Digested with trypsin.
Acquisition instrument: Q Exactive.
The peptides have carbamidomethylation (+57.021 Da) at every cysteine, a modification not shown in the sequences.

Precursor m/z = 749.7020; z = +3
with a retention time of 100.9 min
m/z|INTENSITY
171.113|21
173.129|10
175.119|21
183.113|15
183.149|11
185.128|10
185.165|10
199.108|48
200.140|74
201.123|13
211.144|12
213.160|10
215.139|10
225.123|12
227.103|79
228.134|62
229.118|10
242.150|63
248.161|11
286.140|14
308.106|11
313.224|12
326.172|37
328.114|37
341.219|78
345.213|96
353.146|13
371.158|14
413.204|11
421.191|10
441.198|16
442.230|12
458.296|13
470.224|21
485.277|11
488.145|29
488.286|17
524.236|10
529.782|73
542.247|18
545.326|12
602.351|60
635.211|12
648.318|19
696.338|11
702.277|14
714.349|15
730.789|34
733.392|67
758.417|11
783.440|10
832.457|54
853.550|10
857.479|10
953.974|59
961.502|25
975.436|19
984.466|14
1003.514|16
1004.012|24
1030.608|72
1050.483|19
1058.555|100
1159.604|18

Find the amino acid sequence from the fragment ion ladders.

A precursor at m/z 749.7020 with charge 3+ means a neutral mass of 2246.084 Da.

Reading the y ions from the C-terminus, with water plus a proton (19.018) as the start:
y2 248.161: +229.143 = possibly K + T (order not shown)
y3 345.213: +97.052 = P
y4 458.296: +113.083 = L/I
y5 545.326: +87.030 = S
y6 602.351: +57.025 = G
y7 733.392: +131.041 = M
y8 832.457: +99.065 = V
y9 961.502: +129.045 = E
y10 1058.555: +97.053 = P
y11 1159.604: +101.049 = T
Gap between the last y ion and the whole peptide (MH+): 1087.49 = unidentified residues

Here is the b series, read from the N-terminus and starting from a proton (1.007):
b2 228.134: +227.127 = possibly A + R, or L/I + N, or Q + V (order not shown)
b3 341.219: +113.085 = L/I
b4 488.286: +147.067 = F
b5 648.318: +160.032 = C(+57.02)

From b 648.318, y 1159.604 and the neutral mass: 440.18 = unidentified residues

Combined: <gap 227.127>LFC<gap 440.18>TPEVMGSLP<gap 229.143>. These steps give only the mass of each gap. I and L are not distinguished.

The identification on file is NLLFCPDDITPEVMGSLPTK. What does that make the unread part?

227.127 = NL (calculated 227.127)
440.18 = PDDI (calculated 440.191)
229.143 = TK (calculated 229.143)
The whole peptide comes to 2246.096 Da, against 2246.084 measured.

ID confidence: 0.90
Explained peaks:
mz,ion
171.11,int TP-28
173.13,int SL-28
183.11,int SL-18
183.15,int LP-28
199.11,int TP
200.14,a2
201.12,int SL
211.14,int LP
215.14,int IT
227.10,int PE
228.13,b2
229.12,int DI
248.16,y2
308.11,int FC
313.22,a3
326.17,int PEV
328.11,int PDD
341.22,b3
345.21,y3
421.19,int LFC
441.20,int PDDI
458.30,y4
488.15,int CPDD
488.29,b4
529.78,y10^2+
542.25,int PDDIT
545.33,y5
602.35,y6
648.32,b5
733.39,y7
832.46,y8
961.50,y9
1058.56,y10
1159.60,y11